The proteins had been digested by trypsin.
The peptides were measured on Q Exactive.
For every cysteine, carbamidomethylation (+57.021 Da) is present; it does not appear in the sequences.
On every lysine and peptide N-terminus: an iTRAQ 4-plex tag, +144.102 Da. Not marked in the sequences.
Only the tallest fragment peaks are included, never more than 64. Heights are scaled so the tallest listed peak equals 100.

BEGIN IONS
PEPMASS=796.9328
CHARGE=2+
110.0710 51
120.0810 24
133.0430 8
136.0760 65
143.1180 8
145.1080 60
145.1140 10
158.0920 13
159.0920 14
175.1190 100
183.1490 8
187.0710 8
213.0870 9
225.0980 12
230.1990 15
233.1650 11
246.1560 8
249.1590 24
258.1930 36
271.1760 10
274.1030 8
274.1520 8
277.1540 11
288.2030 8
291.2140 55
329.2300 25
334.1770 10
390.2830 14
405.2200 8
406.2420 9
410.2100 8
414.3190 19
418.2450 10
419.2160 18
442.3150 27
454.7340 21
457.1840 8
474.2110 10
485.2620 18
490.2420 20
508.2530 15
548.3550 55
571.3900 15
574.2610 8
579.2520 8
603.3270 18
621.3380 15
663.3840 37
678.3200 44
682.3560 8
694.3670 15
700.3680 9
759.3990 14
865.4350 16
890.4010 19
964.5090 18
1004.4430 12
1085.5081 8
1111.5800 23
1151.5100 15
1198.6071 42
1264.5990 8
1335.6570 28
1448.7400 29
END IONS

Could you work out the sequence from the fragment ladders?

Precursor m/z = 796.9328, charge = 2+, neutral mass = 1591.851 Da.

Series: y; read from: C-terminus; start: water plus a proton (19.018):
y1 175.1190: +156.1012 = R
y2 288.2030: +113.0840 = L/I
y4 548.3550: +260.1520 = a gap that fits F + L/I (order open)
y5 663.3840: +115.0290 = D
y7 865.4350: +202.0510 = a gap that fits D + S (order open)
y8 964.5090: +99.0740 = V
y9 1111.5800: +147.0710 = F
y10 1198.6071: +87.0271 = S
y11 1335.6570: +137.0499 = H
Delta (MH+ - last y): 257.20 = L/I with the terminal +144.10

Sequence with mass gaps: LHSFV(202.0510 Da)D(260.1520 Da)LR. Each L may be isoleucine.

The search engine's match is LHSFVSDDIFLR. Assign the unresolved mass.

SD weighs 202.059, for the gap of 202.0510.
IF weighs 260.152, for the gap of 260.1520.
Peptide mass: 1591.848 Da (calculated).

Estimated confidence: 99%
Fragment annotation: y1 at 175.1190, intact tag at 145.1080, y4 at 548.3550, immonium H at 110.0710, y10 at 1198.6071, y5 at 663.3840, b1 at 258.1930, y11 at 1335.6570, immonium F at 120.0810, y9 at 1111.5800, y8 at 964.5090, y7 at 865.4350, a1 at 230.1990, y1-NH3 at 158.0920, y2-NH3 at 271.1760, y3-NH3 at 418.2450, int(SFV) at 334.1770, y2 at 288.2030